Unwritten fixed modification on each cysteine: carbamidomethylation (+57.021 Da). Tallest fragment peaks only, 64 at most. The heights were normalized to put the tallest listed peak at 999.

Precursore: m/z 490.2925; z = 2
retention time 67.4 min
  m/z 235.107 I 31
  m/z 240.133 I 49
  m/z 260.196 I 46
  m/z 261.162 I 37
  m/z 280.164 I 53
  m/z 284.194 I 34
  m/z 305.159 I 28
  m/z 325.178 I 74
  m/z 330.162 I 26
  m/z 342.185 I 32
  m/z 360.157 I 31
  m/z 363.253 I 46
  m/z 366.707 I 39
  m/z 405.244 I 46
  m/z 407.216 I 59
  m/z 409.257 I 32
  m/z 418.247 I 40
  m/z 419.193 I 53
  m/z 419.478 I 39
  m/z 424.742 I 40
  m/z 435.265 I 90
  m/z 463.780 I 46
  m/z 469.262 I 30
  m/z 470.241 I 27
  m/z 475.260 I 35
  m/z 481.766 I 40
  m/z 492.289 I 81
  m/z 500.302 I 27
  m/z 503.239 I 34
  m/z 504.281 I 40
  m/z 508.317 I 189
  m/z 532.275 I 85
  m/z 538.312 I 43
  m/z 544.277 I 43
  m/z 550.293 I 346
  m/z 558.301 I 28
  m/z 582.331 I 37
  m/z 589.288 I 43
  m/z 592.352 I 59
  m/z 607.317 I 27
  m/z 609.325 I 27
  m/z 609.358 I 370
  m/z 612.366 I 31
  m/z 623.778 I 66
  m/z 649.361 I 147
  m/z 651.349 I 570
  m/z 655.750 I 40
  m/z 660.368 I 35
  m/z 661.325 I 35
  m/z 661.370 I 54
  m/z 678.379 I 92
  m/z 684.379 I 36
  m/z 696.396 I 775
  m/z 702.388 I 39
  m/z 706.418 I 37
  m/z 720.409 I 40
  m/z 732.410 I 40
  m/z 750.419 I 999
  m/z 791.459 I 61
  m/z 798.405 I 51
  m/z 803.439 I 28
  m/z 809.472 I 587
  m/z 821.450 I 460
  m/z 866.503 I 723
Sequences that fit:
1) LGLSTFTLK (0.99)
Mods: none | Chemical formula: C46H78N10O13 | Monoisotopic mass: 978.5750 Da | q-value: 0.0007 | From protein: TonB-linked outer membrane protein, SusC/RagA family (SAMN05444388_11091, A0A1M5SQC9) | Position in protein: 1185-1193 | Taxon: Flavobacterium johnsoniae | Precursor neutral mass: 978.570 Da
Interpreted peaks: 260.20 y2 | 284.19 b3 | 405.24 y7^2 | 424.74 y8-H2O^2 | 508.32 y4 | 609.36 y5 | 678.38 y6-H2O | 696.40 y6 | 702.39 b7-H2O | 791.46 y7-H2O | 809.47 y7 | 866.50 y8

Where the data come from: Biological source: Flavobacterium johnsoniae. For digestion, trypsin was used. The mass spectrometer used for acquisition was timsTOF Pro.